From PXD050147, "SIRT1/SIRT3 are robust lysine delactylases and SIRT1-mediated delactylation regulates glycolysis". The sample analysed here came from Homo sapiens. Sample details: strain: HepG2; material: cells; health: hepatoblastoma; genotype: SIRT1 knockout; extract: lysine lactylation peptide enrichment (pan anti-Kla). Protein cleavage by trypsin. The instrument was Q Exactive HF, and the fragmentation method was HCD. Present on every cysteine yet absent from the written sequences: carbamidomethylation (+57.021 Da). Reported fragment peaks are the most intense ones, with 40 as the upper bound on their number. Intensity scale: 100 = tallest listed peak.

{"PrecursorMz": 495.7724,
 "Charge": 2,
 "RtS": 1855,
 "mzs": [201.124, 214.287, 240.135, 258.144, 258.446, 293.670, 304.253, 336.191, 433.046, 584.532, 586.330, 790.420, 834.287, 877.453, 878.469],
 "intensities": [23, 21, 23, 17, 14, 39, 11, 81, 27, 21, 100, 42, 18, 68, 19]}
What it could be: {"ISGFPK(lac)NR": "low", "LSGFPK(lac)NR": "very low"}
Mass alone cannot separate the I and L versions.
Precursor neutral mass: 989.530 Da
Fragment assignments under the best match: 201.124 -> b_2, 240.135 -> b_3-H2O, 258.144 -> b_3, 293.670 -> y_4++, 586.330 -> y_4, 790.420 -> y_6, 877.453 -> y_7